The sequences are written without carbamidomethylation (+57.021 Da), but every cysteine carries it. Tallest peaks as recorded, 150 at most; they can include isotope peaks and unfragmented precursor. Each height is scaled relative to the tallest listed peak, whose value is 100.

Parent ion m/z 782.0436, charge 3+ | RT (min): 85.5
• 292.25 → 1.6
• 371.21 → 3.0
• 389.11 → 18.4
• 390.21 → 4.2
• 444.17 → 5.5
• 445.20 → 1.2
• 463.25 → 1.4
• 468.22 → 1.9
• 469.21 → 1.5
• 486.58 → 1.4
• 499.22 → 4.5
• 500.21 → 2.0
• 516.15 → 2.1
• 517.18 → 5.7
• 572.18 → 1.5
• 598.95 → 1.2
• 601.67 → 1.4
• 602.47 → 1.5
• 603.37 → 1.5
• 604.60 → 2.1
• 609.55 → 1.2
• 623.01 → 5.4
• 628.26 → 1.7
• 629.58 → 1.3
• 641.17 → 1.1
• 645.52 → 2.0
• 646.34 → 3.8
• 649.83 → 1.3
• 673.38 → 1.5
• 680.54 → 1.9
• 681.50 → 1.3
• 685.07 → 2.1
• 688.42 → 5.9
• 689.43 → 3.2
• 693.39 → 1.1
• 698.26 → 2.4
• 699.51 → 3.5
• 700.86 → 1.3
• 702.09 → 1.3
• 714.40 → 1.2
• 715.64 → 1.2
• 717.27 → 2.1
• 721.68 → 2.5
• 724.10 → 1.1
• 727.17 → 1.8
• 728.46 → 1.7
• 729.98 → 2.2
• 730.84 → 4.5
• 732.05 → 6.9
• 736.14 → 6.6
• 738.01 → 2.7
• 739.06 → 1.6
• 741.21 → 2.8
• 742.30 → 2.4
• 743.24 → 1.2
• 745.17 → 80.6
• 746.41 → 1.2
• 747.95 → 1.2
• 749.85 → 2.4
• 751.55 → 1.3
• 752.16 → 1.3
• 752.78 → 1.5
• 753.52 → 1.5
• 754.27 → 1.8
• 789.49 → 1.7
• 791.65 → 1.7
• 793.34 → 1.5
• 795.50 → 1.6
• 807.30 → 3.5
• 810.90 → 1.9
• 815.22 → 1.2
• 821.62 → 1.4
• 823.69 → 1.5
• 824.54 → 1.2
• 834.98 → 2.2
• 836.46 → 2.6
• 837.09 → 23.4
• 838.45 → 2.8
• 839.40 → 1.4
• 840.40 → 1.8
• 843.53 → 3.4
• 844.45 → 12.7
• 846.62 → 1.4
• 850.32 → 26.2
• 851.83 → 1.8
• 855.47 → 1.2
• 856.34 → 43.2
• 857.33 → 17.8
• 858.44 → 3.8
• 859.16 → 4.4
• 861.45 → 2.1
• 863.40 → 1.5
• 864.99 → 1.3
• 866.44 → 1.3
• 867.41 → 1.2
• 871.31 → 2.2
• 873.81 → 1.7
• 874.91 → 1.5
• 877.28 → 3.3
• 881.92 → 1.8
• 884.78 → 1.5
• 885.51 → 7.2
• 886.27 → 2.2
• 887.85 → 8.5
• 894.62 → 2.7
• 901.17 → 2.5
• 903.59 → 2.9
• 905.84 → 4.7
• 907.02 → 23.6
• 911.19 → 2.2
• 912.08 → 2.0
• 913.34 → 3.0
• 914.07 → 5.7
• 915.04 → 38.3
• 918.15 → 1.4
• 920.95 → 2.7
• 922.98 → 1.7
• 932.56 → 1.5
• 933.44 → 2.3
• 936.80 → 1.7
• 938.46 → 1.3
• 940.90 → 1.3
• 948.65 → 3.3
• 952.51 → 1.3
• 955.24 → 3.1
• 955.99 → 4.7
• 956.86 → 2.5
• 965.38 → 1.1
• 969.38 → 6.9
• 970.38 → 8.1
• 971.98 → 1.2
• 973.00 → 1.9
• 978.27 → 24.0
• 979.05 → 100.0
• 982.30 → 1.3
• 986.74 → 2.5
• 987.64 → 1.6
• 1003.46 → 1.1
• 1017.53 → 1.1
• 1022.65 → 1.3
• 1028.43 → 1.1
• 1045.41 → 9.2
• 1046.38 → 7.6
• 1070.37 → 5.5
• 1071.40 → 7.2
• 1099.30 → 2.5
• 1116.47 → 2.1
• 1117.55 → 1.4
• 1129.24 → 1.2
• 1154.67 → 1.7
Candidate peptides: {"DEKAPSMGAKSLCIPLEQPSGE": "99%"}
PTMs: only the fixed ones; Formula: C98H162N26O36S2; Calculated monoisotopic mass: 2343.1086 Da; Share of listed intensity explained: 25%; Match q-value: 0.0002; Protein match: Putative proline--tRNA ligase C19C7.06 (prs1, O60155); Location: 668-689; Taxon: Schizosaccharomyces pombe; Order taken from the database: D1-A4, P5-C13, P15-E17, P19-E22
Identified fragments:
389.11	y4
390.21	y4 isotope
444.17	b4
445.20	b4 isotope
517.18	y5
688.42	b13++
745.17	b14++
856.34	y8
857.33	y8 isotope
970.38	b18-NH3++

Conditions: Source organism: Schizosaccharomyces pombe OY26. Digestion enzyme: Asp-N. MS/MS on LTQ Orbitrap Elite, fragmentation by CID. Fragment masses are of low resolution, good to about 0.5 m/z.